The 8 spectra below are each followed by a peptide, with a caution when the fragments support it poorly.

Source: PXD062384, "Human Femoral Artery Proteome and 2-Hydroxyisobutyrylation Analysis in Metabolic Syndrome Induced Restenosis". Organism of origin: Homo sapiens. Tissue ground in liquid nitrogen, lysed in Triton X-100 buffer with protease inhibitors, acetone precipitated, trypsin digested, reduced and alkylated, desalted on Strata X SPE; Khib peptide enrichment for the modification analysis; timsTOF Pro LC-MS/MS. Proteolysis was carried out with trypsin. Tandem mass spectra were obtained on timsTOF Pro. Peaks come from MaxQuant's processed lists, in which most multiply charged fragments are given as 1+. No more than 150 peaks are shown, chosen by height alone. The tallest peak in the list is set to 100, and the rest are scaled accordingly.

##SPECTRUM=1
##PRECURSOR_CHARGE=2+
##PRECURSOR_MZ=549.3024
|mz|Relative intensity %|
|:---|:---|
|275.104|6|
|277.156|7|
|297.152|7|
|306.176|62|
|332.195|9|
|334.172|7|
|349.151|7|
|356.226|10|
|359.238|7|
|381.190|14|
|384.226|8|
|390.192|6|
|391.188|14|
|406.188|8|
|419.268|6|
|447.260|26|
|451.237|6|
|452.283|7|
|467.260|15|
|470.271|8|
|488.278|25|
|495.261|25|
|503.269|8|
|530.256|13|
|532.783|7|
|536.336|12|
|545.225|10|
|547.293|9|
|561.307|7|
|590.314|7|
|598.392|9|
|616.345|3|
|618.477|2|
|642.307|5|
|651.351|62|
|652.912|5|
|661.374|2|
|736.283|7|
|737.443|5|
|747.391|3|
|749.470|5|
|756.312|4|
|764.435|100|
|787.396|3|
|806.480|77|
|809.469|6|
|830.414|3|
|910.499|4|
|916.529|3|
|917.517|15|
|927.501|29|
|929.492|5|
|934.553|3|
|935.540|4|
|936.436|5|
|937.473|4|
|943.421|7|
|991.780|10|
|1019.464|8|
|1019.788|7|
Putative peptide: YQGVNLYIK - toss-up
Assigned peaks: 806.480 [y7], 917.517 [y8-NH3], 536.336 [y4], 545.225 [b5-NH3], 349.151 [b3], 275.104 [b2-NH3], 749.470 [y6], 934.553 [y8]

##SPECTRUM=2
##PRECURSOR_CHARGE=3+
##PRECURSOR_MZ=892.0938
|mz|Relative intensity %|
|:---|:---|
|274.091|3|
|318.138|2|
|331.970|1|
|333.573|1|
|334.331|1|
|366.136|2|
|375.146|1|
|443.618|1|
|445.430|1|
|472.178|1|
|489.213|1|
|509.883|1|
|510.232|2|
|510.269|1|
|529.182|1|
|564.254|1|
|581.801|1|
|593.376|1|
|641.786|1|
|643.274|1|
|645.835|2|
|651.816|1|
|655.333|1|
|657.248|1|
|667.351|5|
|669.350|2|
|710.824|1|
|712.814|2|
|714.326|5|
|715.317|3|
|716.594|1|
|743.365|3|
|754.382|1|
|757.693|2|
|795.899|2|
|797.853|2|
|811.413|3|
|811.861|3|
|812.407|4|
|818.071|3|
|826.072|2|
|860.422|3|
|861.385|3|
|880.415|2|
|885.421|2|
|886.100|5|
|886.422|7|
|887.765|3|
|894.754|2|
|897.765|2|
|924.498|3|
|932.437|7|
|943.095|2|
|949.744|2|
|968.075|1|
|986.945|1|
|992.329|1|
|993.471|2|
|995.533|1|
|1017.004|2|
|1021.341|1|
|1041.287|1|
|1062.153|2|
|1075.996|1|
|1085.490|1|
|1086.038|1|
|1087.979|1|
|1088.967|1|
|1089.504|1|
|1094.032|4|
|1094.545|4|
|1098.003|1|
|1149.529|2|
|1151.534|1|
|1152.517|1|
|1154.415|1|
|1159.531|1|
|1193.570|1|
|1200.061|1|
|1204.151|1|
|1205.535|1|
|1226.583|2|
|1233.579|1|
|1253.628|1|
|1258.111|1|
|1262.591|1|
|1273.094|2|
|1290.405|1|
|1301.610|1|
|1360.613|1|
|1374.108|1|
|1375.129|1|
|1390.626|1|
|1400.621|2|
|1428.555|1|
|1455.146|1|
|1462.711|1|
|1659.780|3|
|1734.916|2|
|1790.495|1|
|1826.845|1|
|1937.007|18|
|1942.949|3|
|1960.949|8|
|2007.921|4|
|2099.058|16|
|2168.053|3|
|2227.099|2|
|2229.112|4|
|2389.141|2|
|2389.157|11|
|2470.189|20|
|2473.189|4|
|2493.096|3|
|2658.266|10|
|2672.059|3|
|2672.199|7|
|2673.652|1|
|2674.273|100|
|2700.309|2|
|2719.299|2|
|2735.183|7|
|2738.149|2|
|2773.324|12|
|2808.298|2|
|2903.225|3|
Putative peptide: GFP(ox)GNPGAP(ox)GSP(ox)GPAGQQGAIGSP(ox)GPAGPR - long shot; GFP(ox)GNPGAPGSP(ox)GP(ox)AGQQGAIGSP(ox)GPAGPR - long shot
Assigned peaks, assuming the first: 2674.273 [precursor], 2470.189 [y28], 1960.949 [y22], 886.422 [precursor-NH3³⁺], 886.100 [precursor-H2O³⁺], 714.326 [b8], 667.351 [y7], 2007.921 [b23], 811.413 [y9], 1942.949 [y22-H2O], 2168.053 [y25-H2O], 924.498 [y10], 645.835 [y14-H2O²⁺], 795.899 [y18²⁺], 1226.583 [y28-H2O²⁺], 581.801 [y13-H2O²⁺], 489.213 [b5], 754.382 [y8], 472.178 [b5-NH3], 995.533 [y11]

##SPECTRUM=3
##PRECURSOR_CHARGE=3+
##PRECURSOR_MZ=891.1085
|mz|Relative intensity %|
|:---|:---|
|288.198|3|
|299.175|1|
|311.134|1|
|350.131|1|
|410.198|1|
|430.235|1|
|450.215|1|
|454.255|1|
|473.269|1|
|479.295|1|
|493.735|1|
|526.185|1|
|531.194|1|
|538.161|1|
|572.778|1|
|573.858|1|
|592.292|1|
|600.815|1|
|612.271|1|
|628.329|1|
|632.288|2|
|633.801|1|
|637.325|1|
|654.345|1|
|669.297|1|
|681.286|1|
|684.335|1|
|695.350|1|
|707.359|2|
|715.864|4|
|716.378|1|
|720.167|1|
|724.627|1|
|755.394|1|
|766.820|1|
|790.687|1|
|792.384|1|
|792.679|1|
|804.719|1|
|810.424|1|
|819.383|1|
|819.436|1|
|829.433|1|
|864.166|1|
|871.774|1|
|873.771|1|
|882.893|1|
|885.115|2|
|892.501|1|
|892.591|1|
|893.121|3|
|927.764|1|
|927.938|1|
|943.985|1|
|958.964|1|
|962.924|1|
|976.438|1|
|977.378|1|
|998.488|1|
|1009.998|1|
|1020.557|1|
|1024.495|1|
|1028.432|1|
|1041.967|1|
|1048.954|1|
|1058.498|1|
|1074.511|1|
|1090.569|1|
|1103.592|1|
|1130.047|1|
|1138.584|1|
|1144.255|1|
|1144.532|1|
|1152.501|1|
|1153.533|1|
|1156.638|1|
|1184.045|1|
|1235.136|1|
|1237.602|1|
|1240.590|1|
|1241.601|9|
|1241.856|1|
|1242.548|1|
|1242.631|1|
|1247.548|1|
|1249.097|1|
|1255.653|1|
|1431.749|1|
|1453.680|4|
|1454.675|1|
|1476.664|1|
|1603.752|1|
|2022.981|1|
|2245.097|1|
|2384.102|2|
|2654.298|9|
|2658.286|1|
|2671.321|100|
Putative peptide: QAQVNLTVVDKPDPPAGTPC(cam)ASDIR plus a sodium ion in place of a proton (+21.982 Da), site not determined - toss-up
Assigned peaks: 2671.321 [precursor], 1241.601 [y12], 715.864 [b13²⁺], 1453.680 [y14], 288.198 [y2], 707.359 [b13-NH3²⁺], 885.115 [precursor-H2O³⁺], 2384.102 [b23], 2245.097 [y21], 572.778 [y11²⁺], 1454.675 [y14 13C], 637.325 [b6-NH3], 600.815 [b11-H2O²⁺], 1249.097 [b24²⁺], 410.198 [b4-NH3], 311.134 [b3-NH3], 1144.532 [y11], 1184.045 [b23-NH3²⁺], 1240.590 [b24-NH3²⁺], 654.345 [b6], 976.438 [y9], 755.394 [b7], 958.964 [y18²⁺], 1090.569 [b10]

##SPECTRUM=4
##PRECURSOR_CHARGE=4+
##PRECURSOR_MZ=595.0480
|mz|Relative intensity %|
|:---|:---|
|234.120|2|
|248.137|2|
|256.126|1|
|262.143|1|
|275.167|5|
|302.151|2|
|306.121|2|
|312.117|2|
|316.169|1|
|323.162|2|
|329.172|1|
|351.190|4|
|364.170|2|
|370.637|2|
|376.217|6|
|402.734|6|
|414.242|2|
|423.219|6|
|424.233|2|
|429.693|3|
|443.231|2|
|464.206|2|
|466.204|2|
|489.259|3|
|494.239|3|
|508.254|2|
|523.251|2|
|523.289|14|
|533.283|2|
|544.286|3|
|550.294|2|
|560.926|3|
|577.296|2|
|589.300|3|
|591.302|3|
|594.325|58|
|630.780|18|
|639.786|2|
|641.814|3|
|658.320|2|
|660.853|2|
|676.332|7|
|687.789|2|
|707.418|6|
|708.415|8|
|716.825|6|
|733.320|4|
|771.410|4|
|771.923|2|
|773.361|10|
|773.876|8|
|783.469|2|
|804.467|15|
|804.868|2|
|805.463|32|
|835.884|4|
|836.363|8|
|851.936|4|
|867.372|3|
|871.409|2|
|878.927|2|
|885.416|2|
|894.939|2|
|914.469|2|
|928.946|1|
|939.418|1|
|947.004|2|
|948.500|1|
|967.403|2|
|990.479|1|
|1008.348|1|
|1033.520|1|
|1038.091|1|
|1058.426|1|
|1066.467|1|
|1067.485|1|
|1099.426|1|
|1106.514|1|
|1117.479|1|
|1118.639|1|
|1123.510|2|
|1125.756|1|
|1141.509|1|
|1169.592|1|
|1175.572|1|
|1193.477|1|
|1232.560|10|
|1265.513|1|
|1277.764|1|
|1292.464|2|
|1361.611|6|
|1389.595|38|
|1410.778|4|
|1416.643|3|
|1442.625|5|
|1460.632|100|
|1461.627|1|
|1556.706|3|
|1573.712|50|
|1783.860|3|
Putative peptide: (+26)-KGETFSC(cam)MVGHEALPLAFTQK - likely
Assigned peaks: 1460.632 [b13], 1573.712 [b14], 1389.595 [b12], 630.780 [b11²⁺], 804.467 [y7], 523.289 [y4], 836.363 [b7], 676.332 [b6], 376.217 [y3], 402.734 [y7²⁺], 707.418 [y6], 275.167 [y2], 1442.625 [b13-H2O], 771.410 [y14²⁺], 835.884 [b15²⁺], 1410.778 [y13], 1783.860 [b16], 589.300 [b5], 1556.706 [b14-NH3], 658.320 [b6-H2O], 577.296 [y5-NH3], 1123.510 [b10], 894.939 [y16²⁺], 967.403 [b8], 262.143 [y4²⁺], 1066.467 [b9], 1461.627 [b13 13C]

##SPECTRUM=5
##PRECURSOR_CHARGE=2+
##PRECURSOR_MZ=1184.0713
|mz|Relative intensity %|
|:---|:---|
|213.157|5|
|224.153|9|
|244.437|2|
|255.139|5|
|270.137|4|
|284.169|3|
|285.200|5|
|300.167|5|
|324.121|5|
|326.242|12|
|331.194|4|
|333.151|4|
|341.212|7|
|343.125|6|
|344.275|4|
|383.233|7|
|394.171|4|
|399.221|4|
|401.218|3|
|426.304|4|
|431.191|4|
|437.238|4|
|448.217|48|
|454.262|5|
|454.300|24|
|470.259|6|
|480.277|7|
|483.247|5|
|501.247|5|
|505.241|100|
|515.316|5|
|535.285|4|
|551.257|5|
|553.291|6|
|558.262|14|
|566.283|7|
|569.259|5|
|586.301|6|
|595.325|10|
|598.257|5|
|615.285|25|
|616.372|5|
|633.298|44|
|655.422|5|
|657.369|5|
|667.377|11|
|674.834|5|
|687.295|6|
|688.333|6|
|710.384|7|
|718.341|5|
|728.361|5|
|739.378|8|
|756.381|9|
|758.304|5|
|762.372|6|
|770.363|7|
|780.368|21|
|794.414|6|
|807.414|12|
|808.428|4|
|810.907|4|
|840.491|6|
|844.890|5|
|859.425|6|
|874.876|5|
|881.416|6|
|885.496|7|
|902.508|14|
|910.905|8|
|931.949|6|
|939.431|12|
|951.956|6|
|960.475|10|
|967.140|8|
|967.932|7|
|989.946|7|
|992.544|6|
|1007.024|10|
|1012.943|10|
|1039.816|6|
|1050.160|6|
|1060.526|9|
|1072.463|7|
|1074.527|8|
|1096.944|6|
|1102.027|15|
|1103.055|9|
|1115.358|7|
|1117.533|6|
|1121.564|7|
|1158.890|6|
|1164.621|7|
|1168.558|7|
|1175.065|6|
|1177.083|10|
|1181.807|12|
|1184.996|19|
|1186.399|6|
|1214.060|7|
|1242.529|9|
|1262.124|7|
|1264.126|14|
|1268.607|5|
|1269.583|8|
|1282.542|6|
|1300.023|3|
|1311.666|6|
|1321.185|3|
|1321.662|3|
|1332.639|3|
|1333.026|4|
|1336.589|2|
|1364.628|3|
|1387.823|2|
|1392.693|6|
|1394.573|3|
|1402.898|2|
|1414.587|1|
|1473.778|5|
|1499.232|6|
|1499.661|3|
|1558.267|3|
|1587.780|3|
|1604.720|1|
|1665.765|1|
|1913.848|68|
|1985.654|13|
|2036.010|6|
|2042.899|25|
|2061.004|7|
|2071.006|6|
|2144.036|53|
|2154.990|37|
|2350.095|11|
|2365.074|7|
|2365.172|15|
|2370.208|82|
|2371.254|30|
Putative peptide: VILQPDVHPGNC(cam)WAFQGPQGF - very likely
Protein: SUN domain-containing protein 2 (SUN2, Q9UH99)
Species: Homo sapiens
Assigned peaks: 505.241 [y5], 1913.848 [y17], 448.217 [y4], 633.298 [y6], 2154.990 [y19], 454.300 [b4], 780.368 [y7], 902.508 [b8], 326.242 [b3], 1012.943 [y18-NH3²⁺], 960.475 [b17²⁺], 885.496 [b8-NH3], 1175.065 [precursor-H2O²⁺], 931.949 [b16²⁺], 859.425 [b15-NH3²⁺], 951.956 [b17-NH3²⁺], 213.157 [b2], 426.304 [a4], 431.191 [y4-NH3], 1587.780 [b14]

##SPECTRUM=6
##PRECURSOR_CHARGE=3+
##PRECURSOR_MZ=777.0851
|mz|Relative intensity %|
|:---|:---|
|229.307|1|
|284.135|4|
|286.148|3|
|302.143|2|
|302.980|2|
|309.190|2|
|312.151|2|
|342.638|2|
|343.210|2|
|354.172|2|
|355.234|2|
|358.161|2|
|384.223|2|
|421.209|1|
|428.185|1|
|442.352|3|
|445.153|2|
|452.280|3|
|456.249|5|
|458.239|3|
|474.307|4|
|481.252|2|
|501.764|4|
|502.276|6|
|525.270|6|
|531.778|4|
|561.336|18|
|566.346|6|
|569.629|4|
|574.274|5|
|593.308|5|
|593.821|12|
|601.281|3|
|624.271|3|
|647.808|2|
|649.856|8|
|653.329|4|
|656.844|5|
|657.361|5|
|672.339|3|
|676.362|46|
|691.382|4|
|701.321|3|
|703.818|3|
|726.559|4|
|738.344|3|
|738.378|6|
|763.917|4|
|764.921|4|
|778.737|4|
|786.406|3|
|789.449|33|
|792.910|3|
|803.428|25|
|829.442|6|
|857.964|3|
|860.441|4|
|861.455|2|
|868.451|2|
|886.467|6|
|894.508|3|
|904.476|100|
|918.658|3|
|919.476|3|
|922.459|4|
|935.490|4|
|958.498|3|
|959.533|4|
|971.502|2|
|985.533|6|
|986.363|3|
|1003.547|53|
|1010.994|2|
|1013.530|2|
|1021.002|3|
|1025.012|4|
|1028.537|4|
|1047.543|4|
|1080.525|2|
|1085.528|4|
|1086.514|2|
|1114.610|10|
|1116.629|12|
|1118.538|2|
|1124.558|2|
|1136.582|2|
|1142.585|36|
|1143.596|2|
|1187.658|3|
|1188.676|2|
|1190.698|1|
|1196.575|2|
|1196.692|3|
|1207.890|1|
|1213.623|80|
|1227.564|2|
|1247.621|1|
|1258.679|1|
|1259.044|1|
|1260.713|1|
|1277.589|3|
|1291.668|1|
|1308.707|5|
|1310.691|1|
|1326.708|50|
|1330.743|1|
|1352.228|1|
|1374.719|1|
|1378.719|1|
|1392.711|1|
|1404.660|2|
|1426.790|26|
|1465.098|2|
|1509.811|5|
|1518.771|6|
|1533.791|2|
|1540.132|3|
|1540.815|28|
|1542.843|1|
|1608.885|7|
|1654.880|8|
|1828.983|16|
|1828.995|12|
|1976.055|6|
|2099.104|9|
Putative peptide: KTPESFLGPNAALVDLDSLVSR - near certain
Protein: Epsin-1 (EPN1, Q9Y6I3)
Species: Homo sapiens
Assigned peaks: 904.476 [y8], 1213.623 [b12], 1003.547 [y9], 1326.708 [b13], 676.362 [y6], 1142.585 [b11], 789.449 [y7], 1540.815 [b15], 803.428 [b7], 561.336 [y5], 1116.629 [y10], 985.533 [y9-H2O], 886.467 [y8-H2O], 502.276 [y9²⁺], 525.270 [b5-H2O], 1308.707 [b13-H2O], 456.249 [b4], 1509.811 [y15-NH3], 763.917 [y15²⁺], 474.307 [y4], 860.441 [b8], 672.339 [b6-H2O], 1187.658 [y11], 919.476 [b18-H2O²⁺], 786.406 [b7-NH3], 1124.558 [b11-H2O], 309.190 [b3-H2O], 343.210 [y3-H2O], 1143.596 [b11 13C], 355.234 [internal-AALV]

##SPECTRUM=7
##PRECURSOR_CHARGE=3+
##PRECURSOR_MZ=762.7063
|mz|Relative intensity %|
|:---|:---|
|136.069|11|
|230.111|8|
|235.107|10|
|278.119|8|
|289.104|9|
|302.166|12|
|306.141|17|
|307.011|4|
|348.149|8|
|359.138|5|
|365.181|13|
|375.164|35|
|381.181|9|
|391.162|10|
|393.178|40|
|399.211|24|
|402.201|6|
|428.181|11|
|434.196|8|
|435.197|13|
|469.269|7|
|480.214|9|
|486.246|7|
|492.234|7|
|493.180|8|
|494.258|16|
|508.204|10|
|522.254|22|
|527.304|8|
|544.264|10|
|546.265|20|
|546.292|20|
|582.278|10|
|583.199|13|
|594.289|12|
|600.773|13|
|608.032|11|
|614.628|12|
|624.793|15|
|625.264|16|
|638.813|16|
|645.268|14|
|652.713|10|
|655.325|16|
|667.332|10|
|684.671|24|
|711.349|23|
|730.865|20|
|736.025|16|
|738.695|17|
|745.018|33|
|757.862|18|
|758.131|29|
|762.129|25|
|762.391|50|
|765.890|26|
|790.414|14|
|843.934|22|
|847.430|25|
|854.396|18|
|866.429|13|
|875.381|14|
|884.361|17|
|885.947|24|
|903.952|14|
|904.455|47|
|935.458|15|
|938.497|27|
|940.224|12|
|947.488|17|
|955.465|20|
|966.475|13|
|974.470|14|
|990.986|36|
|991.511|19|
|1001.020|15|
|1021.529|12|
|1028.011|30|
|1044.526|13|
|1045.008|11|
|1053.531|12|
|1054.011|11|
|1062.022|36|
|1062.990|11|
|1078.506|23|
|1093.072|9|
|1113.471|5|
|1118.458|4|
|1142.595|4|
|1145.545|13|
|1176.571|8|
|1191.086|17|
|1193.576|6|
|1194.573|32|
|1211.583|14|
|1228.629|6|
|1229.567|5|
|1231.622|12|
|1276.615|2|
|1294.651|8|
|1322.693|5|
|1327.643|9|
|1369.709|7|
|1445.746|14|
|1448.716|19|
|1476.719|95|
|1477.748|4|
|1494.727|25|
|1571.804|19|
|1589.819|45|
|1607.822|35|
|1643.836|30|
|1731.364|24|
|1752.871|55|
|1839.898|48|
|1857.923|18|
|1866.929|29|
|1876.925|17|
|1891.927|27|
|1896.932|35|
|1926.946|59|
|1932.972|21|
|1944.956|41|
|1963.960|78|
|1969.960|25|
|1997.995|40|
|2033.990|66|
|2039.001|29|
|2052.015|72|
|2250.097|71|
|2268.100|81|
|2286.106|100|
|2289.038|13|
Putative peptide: YAASSYLSLTPEQWK(hex)SHR - long shot
Assigned peaks: 2286.106 [precursor], 1963.960 [y15-NH3], 2052.015 [y16], 2033.990 [y16-H2O], 393.178 [b4], 1062.022 [y17²⁺], 990.986 [y15²⁺], 375.164 [b4-H2O], 1643.836 [y12], 765.890 [y11²⁺], 684.671 [y16³⁺], 399.211 [y3], 1876.925 [y14-NH3], 947.488 [y14²⁺], 306.141 [b3], 625.264 [b6-H2O], 935.458 [b15-H2O²⁺], 1211.583 [y8-H2O], 903.952 [y13²⁺], 365.181 [a4], 235.107 [b2], 480.214 [b5]

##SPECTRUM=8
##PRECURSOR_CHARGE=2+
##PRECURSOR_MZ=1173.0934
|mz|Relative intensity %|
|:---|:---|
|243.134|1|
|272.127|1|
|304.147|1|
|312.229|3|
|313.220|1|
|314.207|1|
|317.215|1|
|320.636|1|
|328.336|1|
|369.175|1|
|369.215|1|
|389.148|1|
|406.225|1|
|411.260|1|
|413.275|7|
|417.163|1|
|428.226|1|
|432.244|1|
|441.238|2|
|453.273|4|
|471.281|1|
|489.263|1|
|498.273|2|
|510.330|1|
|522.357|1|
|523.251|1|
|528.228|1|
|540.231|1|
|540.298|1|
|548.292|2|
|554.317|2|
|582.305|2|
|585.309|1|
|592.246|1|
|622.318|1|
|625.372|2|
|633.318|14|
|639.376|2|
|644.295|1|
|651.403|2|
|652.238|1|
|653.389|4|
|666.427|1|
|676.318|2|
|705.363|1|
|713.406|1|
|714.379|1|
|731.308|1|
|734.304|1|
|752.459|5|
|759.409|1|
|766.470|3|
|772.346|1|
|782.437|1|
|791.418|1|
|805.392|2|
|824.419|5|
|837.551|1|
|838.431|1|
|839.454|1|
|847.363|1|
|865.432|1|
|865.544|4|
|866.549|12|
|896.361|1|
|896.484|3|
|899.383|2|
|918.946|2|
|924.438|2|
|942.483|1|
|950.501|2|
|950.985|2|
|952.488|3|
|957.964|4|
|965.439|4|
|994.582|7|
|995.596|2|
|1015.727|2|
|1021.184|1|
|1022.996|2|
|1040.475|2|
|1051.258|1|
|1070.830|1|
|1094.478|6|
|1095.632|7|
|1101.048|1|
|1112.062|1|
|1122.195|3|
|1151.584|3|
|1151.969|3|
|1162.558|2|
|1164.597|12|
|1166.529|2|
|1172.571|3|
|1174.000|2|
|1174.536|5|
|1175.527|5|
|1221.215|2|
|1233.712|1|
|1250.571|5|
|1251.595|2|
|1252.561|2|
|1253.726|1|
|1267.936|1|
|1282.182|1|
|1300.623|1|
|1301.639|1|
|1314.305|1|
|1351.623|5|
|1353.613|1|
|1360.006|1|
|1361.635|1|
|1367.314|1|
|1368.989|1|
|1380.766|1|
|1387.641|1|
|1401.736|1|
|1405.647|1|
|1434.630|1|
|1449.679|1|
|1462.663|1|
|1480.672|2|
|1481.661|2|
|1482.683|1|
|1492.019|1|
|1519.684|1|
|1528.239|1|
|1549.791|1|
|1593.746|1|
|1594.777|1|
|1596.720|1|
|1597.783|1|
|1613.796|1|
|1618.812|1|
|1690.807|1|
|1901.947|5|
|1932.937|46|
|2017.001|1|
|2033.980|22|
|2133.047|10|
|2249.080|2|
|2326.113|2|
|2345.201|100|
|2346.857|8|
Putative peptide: VLVTPELLETGVEC(cam)TASNDLGK - near certain
Protein: Cell surface glycoprotein MUC18 (MCAM, P43121)
Species: Homo sapiens
Assigned peaks: 2345.201 [precursor], 1932.937 [y18], 2033.980 [y19], 633.318 [y6], 1164.597 [precursor-NH3²⁺], 2133.047 [y20], 994.582 [b9], 413.275 [b4], 1095.632 [b10], 1094.478 [y10], 752.459 [b7], 1351.623 [y13], 1250.571 [y12], 957.964 [y18-H2O²⁺], 453.273 [internal-PELL], 865.544 [b8], 965.439 [y9], 312.229 [b3], 441.238 [internal-TPEL], 639.376 [b6], 1480.672 [y14], 676.318 [y13²⁺], 510.330 [b5], 1380.766 [b13], 243.134 [internal-EL], 314.207 [internal-LVT], 1233.712 [b12-H2O], 837.551 [a8], 432.244 [y4], 389.148 [internal-VEC(cam)], 317.215 [y3], 411.260 [internal-LVTP], 1462.663 [y14-H2O], 1593.746 [y15]